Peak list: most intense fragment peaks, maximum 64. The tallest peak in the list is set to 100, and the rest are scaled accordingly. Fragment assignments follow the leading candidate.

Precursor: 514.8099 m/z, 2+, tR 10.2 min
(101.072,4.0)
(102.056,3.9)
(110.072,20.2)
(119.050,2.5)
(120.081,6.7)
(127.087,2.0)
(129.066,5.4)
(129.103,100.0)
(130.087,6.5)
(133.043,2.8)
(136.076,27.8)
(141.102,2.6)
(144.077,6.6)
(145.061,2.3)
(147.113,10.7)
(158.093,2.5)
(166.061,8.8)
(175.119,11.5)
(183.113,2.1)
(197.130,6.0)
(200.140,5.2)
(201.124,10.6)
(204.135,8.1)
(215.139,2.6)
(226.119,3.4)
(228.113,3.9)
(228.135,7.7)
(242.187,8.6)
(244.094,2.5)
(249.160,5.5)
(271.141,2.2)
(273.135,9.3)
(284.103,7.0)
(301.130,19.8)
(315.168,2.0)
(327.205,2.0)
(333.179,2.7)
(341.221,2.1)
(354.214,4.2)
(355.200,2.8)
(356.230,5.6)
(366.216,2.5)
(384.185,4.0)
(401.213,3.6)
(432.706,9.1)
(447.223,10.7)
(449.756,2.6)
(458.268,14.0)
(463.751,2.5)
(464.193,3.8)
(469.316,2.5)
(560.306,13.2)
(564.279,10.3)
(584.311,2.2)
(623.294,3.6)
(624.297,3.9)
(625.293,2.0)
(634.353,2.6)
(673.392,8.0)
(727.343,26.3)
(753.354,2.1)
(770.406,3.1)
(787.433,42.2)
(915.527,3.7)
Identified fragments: imm E 102.056, y1-H2O 129.103, y1-NH3 130.087, y1 147.113, y2 204.135, b2 242.187, y3-H2O 315.168, y3 333.179, int. NII 341.221, b3 356.230, y4 447.223, y8-NH3++ 449.756, y8++ 458.268, b4 469.316, y5 560.306, y6 673.392, y7-NH3 770.406, y7 787.433, y8 915.527
Assignment: IKNIINEGK (prob. 99%)
Protein match: Adenylate kinase 1 (AK1, Q8IJV6) | Residues: 77-85

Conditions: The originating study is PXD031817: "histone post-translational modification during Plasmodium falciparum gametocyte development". The origin of the sample is Plasmodium falciparum 3D7. Proteolytic enzyme: trypsin. Mass spectrometer used: Q Exactive Plus.